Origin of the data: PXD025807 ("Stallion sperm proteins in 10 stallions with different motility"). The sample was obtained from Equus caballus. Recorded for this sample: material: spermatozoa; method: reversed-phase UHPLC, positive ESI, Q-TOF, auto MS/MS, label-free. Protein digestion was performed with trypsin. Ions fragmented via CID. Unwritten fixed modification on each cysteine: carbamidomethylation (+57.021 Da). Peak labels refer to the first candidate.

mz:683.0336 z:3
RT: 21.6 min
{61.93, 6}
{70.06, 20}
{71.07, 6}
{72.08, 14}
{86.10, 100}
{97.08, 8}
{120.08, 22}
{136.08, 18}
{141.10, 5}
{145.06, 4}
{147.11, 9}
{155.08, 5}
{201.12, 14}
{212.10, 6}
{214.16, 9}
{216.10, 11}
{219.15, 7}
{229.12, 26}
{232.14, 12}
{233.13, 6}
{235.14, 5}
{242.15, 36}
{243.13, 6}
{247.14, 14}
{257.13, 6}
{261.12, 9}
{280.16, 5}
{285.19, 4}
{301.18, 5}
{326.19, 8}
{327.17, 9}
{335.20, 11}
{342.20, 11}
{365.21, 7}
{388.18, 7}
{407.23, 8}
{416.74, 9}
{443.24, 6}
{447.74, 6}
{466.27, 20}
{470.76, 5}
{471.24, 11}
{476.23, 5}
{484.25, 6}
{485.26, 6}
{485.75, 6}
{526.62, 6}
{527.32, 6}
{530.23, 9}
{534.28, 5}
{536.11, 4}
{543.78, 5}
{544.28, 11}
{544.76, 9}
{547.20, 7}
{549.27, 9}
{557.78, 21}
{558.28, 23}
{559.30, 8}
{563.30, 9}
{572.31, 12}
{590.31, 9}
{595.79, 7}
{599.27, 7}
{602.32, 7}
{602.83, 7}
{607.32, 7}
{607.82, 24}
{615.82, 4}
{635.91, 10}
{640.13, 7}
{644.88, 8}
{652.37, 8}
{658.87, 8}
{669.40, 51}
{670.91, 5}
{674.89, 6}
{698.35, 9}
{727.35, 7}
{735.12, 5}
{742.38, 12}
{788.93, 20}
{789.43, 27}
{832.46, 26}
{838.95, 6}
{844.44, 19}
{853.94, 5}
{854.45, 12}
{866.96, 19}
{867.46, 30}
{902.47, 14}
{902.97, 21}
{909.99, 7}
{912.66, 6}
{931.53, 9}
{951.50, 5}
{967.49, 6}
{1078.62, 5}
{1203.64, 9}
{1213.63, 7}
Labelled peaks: 147.11: y(1) +K | 407.23: y(3) +PY | 1203.64: y(10) | 602.32: y(10)^2 | 658.87: y(11)^2 +I | 788.93: y(13)^2 +PY | 909.99: y(15)^2 +IE | 229.12: b(2) +DL | 342.20: b(3) +I | 471.24: b(4) +E | 844.44: b(7) +PYI | 201.12: a(2) | 443.24: a(4) | 70.06: immonium P | 86.10: immonium L/I | 136.08: immonium Y | 602.83: y(10)^2 iso1 | 789.43: y(13)^2 iso1
Sequence: DLIEPYIPHYTGLKPYK
Confidence: 90%
Could also be: none
Chemical formula: C99H147N21O26; Intensity explained: 29%; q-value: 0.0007; Protein: Ciliary microtubule inner protein 2A (CIMIP2A, F6ZE89); Location: 80-96; Residues whose order the peaks leave open: D1-L2, P5-Y6, P8-K14, P15-Y16